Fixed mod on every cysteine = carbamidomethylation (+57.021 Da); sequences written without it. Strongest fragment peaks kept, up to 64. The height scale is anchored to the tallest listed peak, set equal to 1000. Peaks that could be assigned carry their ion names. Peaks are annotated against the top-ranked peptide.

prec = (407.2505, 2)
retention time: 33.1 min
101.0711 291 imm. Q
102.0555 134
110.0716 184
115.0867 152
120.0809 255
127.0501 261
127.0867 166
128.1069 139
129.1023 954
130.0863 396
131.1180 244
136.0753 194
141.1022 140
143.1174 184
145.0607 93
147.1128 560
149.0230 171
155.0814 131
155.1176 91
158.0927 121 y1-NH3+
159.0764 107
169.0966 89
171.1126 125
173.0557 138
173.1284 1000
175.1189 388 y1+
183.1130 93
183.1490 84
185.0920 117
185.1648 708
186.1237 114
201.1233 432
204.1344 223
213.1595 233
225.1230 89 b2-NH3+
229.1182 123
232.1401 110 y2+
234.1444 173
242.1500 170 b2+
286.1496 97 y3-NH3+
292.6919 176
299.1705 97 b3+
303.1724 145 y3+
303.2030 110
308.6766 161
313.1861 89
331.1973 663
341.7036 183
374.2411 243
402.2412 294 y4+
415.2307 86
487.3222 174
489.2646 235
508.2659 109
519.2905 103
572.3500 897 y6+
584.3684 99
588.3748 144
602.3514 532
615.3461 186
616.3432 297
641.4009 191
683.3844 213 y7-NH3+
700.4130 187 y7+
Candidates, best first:
#1 IQGLVAGR - 99%
Modified residues: none | Formula: C35H64N12O10 | Calculated monoisotopic mass: 812.4868 Da | Precursor error: -0.5 ppm | Share of listed intensity explained: 21% | Measured neutral mass: 812.486 Da | Termini: one end was not made by the enzyme | Residues the ladder does not order: none

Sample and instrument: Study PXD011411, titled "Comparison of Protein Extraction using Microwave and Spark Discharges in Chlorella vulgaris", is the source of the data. The sample originates from Chlorella vulgaris. Conditions of this sample: material: whole cells; treatment: spark discharge; extract: pellet; time: directly processed. Enzyme: trypsin. Instrument = Q Exactive; fragmentation = HCD.